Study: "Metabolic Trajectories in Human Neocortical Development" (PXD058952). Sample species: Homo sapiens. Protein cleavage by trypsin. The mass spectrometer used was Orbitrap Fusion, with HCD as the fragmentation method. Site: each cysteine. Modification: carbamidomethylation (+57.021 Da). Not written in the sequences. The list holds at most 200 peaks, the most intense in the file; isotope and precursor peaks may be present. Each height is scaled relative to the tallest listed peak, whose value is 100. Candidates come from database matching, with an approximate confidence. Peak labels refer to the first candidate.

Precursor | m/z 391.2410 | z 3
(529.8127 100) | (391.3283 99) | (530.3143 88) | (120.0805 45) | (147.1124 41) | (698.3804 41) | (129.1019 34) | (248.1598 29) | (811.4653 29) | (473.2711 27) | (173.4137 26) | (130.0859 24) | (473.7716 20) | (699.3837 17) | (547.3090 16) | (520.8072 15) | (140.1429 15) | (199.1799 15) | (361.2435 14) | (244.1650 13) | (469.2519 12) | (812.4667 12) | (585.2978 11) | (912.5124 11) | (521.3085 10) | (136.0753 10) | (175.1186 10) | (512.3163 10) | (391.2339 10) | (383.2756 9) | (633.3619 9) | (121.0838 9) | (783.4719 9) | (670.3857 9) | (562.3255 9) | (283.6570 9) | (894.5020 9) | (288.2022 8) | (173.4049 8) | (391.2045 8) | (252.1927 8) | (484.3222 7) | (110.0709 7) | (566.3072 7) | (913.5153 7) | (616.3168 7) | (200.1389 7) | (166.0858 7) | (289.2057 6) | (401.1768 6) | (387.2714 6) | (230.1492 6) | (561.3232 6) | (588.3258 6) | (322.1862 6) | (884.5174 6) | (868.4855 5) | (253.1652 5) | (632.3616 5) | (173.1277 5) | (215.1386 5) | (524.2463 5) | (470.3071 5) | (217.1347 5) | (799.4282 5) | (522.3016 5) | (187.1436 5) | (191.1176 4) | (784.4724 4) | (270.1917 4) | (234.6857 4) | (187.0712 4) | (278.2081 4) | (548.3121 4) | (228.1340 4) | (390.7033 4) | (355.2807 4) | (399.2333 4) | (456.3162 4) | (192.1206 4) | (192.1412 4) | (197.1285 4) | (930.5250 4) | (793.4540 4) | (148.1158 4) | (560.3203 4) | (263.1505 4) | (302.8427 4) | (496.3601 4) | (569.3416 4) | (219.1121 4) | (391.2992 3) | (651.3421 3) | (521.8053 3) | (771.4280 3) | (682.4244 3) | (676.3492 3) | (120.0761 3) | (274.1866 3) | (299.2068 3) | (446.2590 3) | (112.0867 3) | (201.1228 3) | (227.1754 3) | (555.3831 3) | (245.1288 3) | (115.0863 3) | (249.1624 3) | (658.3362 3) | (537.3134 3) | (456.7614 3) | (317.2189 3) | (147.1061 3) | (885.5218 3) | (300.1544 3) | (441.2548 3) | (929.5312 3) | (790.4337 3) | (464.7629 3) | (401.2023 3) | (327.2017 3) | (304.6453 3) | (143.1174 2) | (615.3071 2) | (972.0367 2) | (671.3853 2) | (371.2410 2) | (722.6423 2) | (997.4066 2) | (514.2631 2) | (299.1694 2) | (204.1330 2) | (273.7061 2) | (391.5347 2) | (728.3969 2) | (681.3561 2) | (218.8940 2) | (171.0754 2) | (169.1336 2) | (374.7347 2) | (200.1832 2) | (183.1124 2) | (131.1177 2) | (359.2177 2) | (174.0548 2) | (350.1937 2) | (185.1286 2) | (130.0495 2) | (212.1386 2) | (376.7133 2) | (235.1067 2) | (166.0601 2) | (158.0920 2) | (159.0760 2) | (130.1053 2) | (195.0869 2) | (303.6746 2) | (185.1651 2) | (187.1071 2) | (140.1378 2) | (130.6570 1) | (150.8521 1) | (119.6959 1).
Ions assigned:
y1: 147.1124
y2: 248.1598
y3: 361.2435
y5: 547.3090
y6: 676.3492
y8++: 473.2711
y9++: 529.8127
b2: 227.1754
b3: 383.2756
b3++: 192.1412
b4: 496.3601
b6: 682.4244
b7: 811.4653
y1-H2O: 129.1019
y1-NH3: 130.0859
y2-H2O: 230.1492
y6-H2O: 658.3362
y7-H2O: 771.4280
y9-H2O++: 520.8072
b7-H2O: 793.4540
a2: 199.1799
a3: 355.2807
a7: 783.4719
internal LEG: 300.1544
internal RLE: 399.2333
internal GELT: 401.2023
internal LRLE: 512.3163
Imm-R-NH3: 112.0867
y1-H2O isotope: 130.1053
y1 isotope: 148.1158
a2 isotope: 200.1832
y2 isotope: 249.1624
y8++ isotope: 473.7716
y9-H2O++ isotope: 521.3085
y9-H2O++ 2nd isotope: 521.8053
y9++ isotope: 530.3143
y5 isotope: 548.3121
a7 isotope: 784.4724
b7 isotope: 812.4667
Assignment: LLRLEGELTK (prob. 99%)
Calculated mass: 1170.6972 Da
Precursor mass error: +3.4 ppm
Cleavages seen: 9 of 9
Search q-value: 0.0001
Species: Homo sapiens
Neutral mass: 1170.701 Da
Stretches of unproven order: none
Further peaks fit a co-eluting peptide: RDELTLEGIK (3+, m/z 391.89): y3 317.2189, b3 401.1768, y4 446.2590, b4 514.2631, b5 615.3071, b6 728.3969